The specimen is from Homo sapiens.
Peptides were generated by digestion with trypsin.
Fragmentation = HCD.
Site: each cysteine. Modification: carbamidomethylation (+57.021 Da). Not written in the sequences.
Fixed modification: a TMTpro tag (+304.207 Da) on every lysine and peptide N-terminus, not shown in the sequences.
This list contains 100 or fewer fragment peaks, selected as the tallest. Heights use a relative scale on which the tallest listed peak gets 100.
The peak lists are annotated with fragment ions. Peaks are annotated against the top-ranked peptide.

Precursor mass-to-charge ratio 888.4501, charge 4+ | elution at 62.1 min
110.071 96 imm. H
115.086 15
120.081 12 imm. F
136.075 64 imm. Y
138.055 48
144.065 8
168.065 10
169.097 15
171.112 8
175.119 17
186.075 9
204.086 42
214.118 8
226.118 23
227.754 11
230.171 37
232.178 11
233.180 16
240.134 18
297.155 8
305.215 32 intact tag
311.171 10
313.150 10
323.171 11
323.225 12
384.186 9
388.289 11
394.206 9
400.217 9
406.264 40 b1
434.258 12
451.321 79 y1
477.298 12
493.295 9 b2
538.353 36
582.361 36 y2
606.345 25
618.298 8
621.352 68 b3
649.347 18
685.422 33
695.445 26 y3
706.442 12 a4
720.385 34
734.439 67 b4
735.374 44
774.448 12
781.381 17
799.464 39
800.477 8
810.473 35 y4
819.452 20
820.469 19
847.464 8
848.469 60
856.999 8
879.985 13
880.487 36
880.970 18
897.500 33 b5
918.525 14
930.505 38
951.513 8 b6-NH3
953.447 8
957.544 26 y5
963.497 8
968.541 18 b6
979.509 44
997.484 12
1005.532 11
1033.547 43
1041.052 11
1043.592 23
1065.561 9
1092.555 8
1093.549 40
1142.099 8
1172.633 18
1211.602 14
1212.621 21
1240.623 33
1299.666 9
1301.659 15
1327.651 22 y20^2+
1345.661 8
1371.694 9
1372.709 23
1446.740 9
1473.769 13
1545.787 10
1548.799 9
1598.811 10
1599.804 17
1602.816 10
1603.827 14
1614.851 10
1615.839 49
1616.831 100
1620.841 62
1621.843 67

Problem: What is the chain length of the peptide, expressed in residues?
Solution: The peptide has 25 residues.

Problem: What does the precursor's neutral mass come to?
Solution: 3549.771 Da, found by subtracting 1.00728 from the m/z and multiplying the difference by 4.

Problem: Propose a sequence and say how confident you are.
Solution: TSQIYAQDENATHTQLYTSHFDLMK
How sure: 99%
Runners-up: nothing close

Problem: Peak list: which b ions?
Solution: b1, b2, b3, b4, b5 and b6.